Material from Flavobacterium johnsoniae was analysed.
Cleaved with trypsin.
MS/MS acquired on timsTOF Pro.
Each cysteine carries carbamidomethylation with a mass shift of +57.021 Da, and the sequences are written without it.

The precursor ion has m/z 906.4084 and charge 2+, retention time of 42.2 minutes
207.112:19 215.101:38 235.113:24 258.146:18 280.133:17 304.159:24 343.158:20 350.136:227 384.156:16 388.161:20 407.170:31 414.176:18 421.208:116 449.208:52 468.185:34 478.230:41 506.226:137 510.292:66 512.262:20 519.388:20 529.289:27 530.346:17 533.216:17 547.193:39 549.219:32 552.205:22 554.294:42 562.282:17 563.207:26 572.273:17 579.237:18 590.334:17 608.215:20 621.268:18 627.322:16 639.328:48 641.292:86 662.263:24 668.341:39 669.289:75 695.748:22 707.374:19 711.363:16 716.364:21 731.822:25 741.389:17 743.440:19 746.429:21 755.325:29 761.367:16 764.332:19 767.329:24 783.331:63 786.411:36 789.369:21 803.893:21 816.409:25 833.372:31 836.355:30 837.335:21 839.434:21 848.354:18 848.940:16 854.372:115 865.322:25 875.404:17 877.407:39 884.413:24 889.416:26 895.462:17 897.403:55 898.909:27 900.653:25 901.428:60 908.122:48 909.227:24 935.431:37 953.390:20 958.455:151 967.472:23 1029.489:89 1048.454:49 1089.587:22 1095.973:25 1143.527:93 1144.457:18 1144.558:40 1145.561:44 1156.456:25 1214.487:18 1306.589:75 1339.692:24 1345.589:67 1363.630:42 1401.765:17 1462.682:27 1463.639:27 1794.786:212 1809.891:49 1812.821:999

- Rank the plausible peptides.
  YADVGYNAGDFESYLK, probability 0.99

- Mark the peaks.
  - y4, 510.292
- y5, 639.328
- y6, 786.411
- y7, 901.428
- y8, 958.455
- y9, 1029.489
- y10, 1143.527
- y10^2, 572.273
- y11, 1306.589
- y12, 1363.630
- y13, 1462.682
- y14^2, 789.369
- b3, 350.136
- b4, 449.208
- b5, 506.226
- b6, 669.289
- b7, 783.331
- b8, 854.372
- y7-NH3, 884.413
- y12-H2O, 1345.589
- b8-H2O, 836.355
- b8-NH3, 837.335
- b11-NH3, 1156.456
- a2, 207.112
- a4, 421.208
- a5, 478.230
- a6, 641.292
- parent-H2O^2, 897.403

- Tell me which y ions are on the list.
  y4, y5, y6, y7, y8, y9, y10, y11, y12, y13 and y14.

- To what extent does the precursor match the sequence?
  Theoretical m/z = 906.4098, thus error = -1.5 ppm.